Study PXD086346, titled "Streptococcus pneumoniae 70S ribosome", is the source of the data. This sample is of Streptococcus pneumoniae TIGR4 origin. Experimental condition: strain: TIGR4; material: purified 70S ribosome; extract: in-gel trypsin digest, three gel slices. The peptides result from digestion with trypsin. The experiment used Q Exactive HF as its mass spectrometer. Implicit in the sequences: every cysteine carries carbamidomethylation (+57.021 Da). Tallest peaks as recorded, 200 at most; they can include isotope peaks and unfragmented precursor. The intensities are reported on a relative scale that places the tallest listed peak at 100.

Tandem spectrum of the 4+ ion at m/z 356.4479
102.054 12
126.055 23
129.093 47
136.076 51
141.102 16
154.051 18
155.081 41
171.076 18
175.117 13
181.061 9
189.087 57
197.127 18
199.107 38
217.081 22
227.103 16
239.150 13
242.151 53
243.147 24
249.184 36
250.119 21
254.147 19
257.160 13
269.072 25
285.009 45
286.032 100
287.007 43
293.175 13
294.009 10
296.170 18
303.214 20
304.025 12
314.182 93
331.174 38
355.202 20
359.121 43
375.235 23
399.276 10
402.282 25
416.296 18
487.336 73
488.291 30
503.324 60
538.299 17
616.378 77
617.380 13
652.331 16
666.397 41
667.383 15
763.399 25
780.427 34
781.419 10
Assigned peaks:
m/z 102.05: imm E
m/z 136.08: imm Y
m/z 239.15: b3-H2O
m/z 242.15: int(AGI)
m/z 257.16: b3
m/z 296.17: b4-H2O
m/z 303.21: y2
m/z 314.18: b4
m/z 402.28: y3
m/z 503.32: y4
m/z 666.40: y5
m/z 763.40: y6-NH3
m/z 780.43: y6
What it could be:
1. KGAGISENYTVRK | 99%
Mods: none | Formula: C61H103N19O20 | Calculated mass: 1421.7627 Da | Matched intensity: 30% | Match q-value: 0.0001 | Protein: Large ribosomal subunit protein bL19 (rplS, Q97QC6) | Taxon: Streptococcus pneumoniae